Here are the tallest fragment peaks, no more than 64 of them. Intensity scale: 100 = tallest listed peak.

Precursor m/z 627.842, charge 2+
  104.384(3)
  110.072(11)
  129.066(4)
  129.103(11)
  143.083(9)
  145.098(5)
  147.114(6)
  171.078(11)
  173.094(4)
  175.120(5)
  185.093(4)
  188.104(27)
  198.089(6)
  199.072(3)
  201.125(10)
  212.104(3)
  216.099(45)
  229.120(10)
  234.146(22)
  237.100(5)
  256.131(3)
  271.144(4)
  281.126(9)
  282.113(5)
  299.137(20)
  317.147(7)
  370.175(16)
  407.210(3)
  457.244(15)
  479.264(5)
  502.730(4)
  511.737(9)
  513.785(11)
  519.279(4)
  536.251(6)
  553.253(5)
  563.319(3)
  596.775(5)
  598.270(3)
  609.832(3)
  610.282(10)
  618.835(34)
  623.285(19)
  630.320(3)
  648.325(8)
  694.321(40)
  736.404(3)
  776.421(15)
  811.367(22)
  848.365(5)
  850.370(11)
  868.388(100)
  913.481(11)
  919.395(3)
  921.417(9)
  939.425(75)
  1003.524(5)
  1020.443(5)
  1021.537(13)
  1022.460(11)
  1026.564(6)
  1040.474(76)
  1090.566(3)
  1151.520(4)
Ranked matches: {"EVLHKELGDSK": 0.99}
Theoretical neutral mass: 1253.6616 Da
Matched intensity: 25%
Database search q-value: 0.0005
Source protein: 3-hydroxybutyryl-CoA dehydrogenase (SAMN02745219_02856, A0A1M6KEN2)
Measured neutral mass: 1253.669 Da
Cleavage: one end was not made by the enzyme
Order not shown by the fragments: L7-D9
Matched peaks: Imm-H at 110.072, y1-H2O at 129.103, y1 at 147.114, a2 at 201.125, b2 at 229.120, y2 at 234.146, y8++ at 457.244, b4 at 479.264, y9++ at 513.785, y5 at 519.279, y10++ at 563.319, precursor-H2O++ at 618.835, y6-H2O at 630.320, y6 at 648.325, b6 at 736.404, y7 at 776.421, y8 at 913.481, b9-H2O at 1003.524, b9 at 1021.537, y9 at 1026.564, b10-H2O at 1090.566

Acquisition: Species of origin: Desulfofundulus sp. TPOSR. Digestion protease: trypsin. Acquired on Orbitrap Exploris 480 with HCD.